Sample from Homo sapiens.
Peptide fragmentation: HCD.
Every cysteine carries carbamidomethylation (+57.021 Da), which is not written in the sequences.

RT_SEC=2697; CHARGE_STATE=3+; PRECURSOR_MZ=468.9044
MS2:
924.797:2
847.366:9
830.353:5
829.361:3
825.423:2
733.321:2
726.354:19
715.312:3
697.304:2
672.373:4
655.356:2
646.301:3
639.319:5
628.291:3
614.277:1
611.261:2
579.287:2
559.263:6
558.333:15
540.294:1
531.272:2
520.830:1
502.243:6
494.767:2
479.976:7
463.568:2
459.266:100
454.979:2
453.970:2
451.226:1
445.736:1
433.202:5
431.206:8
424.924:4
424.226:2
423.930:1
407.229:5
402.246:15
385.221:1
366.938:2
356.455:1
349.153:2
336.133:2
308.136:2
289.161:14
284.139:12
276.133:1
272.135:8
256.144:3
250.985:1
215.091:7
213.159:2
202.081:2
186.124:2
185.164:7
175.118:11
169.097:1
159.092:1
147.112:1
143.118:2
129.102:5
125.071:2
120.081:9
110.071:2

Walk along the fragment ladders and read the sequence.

The precursor's neutral mass is 1403.691 Da, given m/z 468.9044 and charge 3+.

y series read C-terminus first; origin at water plus a proton (19.018):
y1 175.118: +156.100 = R
y2 289.161: +114.043 = N
y3 402.246: +113.085 = L/I
y4 459.266: +57.020 = G
y5 558.333: +99.067 = V
y6 672.373: +114.040 = N
Delta (MH+ - last y): 732.33 = a gap, not read here

b series, N-terminal residue first, counted from a proton (1.007):
b2 284.139: +283.132 = a gap that fits P + W (order open)
b3 431.206: +147.067 = F
b4 502.243: +71.037 = A
b5 559.263: +57.020 = G
b6 646.301: +87.038 = S
b7 733.321: +87.020 = S
b8 847.366: +114.045 = N

Together the steps give [gap 283.132]FAGSSNVGLNR, with each open stretch written as its mass. Read L as L or I.

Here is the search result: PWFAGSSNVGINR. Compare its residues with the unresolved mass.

- PW: calculated 283.132, observed 283.132
Total: 1403.695 Da calculated, 1403.691 Da from the precursor.

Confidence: firm
Explained peaks:
  120.081 F immonium
  159.092 W immonium
  175.118 y1
  202.081 SN internal
  256.144 a2
  272.135 y2-NH3
  276.133 FAG internal
  284.139 b2
  289.161 y2
  385.221 y3-NH3
  402.246 y3
  431.206 b3
  459.266 y4
  502.243 b4
  531.272 a5
  558.333 y5
  559.263 b5
  628.291 b6-H2O
  646.301 b6
  655.356 y6-NH3
  672.373 y6
  715.312 b7-H2O
  733.321 b7
  829.361 b8-H2O
  847.366 b8